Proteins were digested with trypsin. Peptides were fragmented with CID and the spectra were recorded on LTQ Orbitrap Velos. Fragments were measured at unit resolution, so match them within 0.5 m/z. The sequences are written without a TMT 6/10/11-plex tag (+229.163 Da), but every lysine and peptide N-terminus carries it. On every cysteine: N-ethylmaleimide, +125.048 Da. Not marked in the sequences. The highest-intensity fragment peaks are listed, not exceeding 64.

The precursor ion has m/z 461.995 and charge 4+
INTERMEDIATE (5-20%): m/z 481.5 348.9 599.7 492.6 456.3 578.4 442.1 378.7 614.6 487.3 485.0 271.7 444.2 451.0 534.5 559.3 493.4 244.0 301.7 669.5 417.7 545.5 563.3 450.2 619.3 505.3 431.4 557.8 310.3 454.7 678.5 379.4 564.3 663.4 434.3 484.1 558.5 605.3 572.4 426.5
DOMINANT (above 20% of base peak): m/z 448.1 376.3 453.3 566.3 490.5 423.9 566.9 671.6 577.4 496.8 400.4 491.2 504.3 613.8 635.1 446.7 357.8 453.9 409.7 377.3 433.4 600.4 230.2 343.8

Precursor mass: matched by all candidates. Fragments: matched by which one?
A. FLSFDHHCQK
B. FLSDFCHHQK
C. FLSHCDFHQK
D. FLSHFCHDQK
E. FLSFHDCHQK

FLSHFCHDQK, choice D. Number of matched b and y ions: 10 for A, 10 for B, 13 for C, 20 for D and 12 for E.

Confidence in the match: firm, 99%
Fragment assignments: 376.3 is y(1) | 504.3 is y(2) | 619.3 is y(3) | 310.3 is y(3)++ | 566.3 is y(6)++ | 635.1 is y(7)++ | 423.9 is y(7)+++ | 678.5 is y(8)++ | 577.4 is b(3) | 357.8 is b(4)++ | 431.4 is b(5)++ | 545.5 is b(6)++ | 613.8 is b(7)++ | 671.6 is b(8)++ | 448.1 is b(8)+++ | 505.3 is y(2) 13C | 578.4 is b(3) 13C